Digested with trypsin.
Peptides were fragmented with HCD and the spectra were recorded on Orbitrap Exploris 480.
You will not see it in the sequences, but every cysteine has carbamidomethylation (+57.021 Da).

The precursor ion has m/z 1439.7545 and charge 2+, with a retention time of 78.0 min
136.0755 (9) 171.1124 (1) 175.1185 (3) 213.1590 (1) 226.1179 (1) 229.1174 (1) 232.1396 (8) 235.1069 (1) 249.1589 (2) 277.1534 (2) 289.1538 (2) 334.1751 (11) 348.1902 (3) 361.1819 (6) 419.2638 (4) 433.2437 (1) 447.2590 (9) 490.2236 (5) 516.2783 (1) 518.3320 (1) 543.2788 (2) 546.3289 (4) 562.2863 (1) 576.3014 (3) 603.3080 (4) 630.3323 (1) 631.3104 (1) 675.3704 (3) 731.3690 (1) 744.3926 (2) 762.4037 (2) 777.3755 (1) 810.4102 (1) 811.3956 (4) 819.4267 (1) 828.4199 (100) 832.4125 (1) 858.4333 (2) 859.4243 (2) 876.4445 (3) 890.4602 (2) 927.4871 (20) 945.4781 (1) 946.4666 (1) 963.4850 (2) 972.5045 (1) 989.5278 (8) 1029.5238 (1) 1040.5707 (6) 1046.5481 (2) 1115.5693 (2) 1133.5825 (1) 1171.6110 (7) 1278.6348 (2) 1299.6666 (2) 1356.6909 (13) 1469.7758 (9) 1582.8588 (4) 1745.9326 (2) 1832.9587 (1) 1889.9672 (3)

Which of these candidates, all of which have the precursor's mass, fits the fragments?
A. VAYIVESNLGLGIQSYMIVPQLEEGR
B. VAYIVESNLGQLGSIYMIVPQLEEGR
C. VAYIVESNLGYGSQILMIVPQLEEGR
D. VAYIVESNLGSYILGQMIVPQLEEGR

VAYIVESNLGSYILGQMIVPQLEEGR, choice D. In terms of matched b and y ions, the counts are 22 for A, 22 for B, 22 for C and 27 for D.

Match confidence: 99%
Marked peaks: {"imm. Y": 136.0755, "b2": 171.1124, "y1": 175.1185, "internal IV": 213.1590, "internal PQ": 226.1179, "internal VE": 229.1174, "y2": 232.1396, "internal AY": 235.1069, "internal YI-28": 249.1589, "internal YI": 277.1534, "b3": 334.1751, "internal AYI": 348.1902, "y3": 361.1819, "a4": 419.2638, "b4": 447.2590, "y4": 490.2236, "a5": 518.3320, "b5": 546.3289, "y5": 603.3080, "b6": 675.3704, "y6": 731.3690, "b7-18": 744.3926, "b7": 762.4037, "y7-18": 810.4102, "y7-17": 811.3956, "y7": 828.4199, "b8-18": 858.4333, "b8-17": 859.4243, "b8": 876.4445, "y8": 927.4871, "b9-17": 972.5045, "b9": 989.5278, "b10-17": 1029.5238, "y9": 1040.5707, "b10": 1046.5481, "b11-18": 1115.5693, "b11": 1133.5825, "y10": 1171.6110, "b12-18": 1278.6348, "y11": 1299.6666, "y12": 1356.6909, "y13": 1469.7758, "y14": 1582.8588, "y15": 1745.9326, "y16": 1832.9587, "y17": 1889.9672}